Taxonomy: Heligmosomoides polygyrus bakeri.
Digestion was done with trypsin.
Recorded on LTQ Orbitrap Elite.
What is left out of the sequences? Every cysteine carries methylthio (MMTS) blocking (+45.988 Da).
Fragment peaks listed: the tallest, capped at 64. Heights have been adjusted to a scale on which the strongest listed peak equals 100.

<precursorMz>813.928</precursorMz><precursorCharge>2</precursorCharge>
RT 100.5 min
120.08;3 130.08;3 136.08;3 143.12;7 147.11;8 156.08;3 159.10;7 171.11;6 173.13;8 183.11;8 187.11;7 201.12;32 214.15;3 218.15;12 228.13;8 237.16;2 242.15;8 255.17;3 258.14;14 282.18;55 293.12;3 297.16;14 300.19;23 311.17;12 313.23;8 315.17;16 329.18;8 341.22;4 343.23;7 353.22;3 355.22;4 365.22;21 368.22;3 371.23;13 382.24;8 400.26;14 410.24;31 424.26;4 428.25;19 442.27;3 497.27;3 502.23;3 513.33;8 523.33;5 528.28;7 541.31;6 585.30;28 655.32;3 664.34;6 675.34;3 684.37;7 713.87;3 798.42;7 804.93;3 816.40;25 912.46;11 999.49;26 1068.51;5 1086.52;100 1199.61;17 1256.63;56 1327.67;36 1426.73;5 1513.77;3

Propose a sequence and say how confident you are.
ISVAGISSNNVGYFAK [99%]

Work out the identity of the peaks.
120.08 (imm(F)), 136.08 (imm(Y)), 143.12 (int(VA-CO)), 147.11 (y1), 171.11 (int(VA)), 173.13 (a2), 183.11 (b2-H2O), 187.11 (int(SV)), 201.12 (b2), 218.15 (y2), 228.13 (int(VAG)), 242.15 (int(AGI)), 258.14 (int(SVA)), 282.18 (b3-H2O), 300.19 (b3), 315.17 (int(SVAG)), 329.18 (int(AGIS)), 341.22 (int(VAGI)), 343.23 (a4), 353.22 (b4-H2O), 365.22 (y3), 371.23 (b4), 400.26 (a5), 410.24 (b5-H2O), 428.25 (b5), 523.33 (b6-H2O), 528.28 (y4), 585.30 (y5), 664.34 (y13++), 684.37 (y6), 713.87 (y14++), 798.42 (y7), 804.93 (p-H2O++), 912.46 (y8), 999.49 (y9), 1068.51 (y10-H2O), 1086.52 (y10), 1199.61 (y11), 1256.63 (y12), 1327.67 (y13), 1426.73 (y14), 1513.77 (y15)

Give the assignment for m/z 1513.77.
m/z 1513.77 is identified as y15, representing the last 15 residues (SVAGISSNNVGYFAK), charge 1+.